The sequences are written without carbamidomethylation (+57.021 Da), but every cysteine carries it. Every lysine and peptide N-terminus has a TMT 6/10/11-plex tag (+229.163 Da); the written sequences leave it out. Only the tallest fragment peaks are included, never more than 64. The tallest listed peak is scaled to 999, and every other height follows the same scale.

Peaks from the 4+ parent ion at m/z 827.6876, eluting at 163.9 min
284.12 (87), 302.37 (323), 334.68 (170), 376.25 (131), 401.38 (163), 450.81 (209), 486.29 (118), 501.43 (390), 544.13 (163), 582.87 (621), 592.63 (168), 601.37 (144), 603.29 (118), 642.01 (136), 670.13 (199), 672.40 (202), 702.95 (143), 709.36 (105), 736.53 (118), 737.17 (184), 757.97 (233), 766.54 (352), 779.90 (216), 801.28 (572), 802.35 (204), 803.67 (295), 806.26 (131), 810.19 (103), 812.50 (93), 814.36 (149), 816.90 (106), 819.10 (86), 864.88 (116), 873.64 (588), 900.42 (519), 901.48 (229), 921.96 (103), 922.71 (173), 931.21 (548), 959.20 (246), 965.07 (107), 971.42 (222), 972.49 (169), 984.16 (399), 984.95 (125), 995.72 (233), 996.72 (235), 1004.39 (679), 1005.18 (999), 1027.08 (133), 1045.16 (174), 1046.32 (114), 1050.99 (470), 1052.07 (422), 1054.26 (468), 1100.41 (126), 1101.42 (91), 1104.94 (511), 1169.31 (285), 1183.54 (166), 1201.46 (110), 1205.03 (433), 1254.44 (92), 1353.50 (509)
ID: WQQEVAETVFDTINAETDRLEARK
Match confidence: secure, 99%
Modified residues: only the fixed ones
Molecular formula: C139[13C]8H233N37[15N]2O47
Precursor mass error: -1.1 ppm
Bond coverage: 16 of 23
Protein match: Beta-adrenergic receptor kinase 1 (Grk2, Q99MK8)
Location: 517-540
Organism: Mus musculus
Precursor neutral mass: 3306.721 Da
Residues whose order the peaks leave open: T12-I13, A15-D18, R19-E21, A22-R23
Identified fragments: {"y3²⁺": 302.37, "y1": 376.25, "y6²⁺": 501.43, "b2": 544.13, "y13³⁺": 582.87, "y3": 603.29, "y15³⁺": 670.13, "b3": 672.40, "y10²⁺": 709.36, "y11²⁺": 766.54, "y18³⁺": 779.90, "b4": 801.28, "b4 iso1": 802.35, "y19³⁺": 803.67, "y13²⁺": 873.64, "b5": 900.42, "b5 iso1": 901.48, "y14²⁺": 931.21, "y23³⁺": 965.07, "b6": 971.42, "b6 iso1": 972.49, "y15²⁺": 1004.39, "y16²⁺": 1054.26, "b7": 1100.41, "b7 iso1": 1101.42, "y17²⁺": 1104.94, "y18²⁺": 1169.31, "b8-H2O": 1183.54, "b8": 1201.46, "y19²⁺": 1205.03, "y20²⁺": 1254.44, "b21²⁺": 1353.50}

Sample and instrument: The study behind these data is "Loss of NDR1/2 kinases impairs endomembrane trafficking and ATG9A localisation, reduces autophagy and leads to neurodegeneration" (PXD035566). organism=Mus musculus. Sample conditions: strain: C57BL/6J background; material: hippocampus; time: postnatal day 20; extract: total proteome (phospho-enrichment flow-through), high-pH reversed-phase fraction; tmt mix: 5 control and 5 Ndr1/2 double knockout hippocampi; fraction: high-pH fraction 4. Proteolysis was carried out with trypsin. Mass spectrometer Orbitrap Eclipse, fragmentation CID. Fragments were measured at unit resolution, so match them within 0.5 m/z.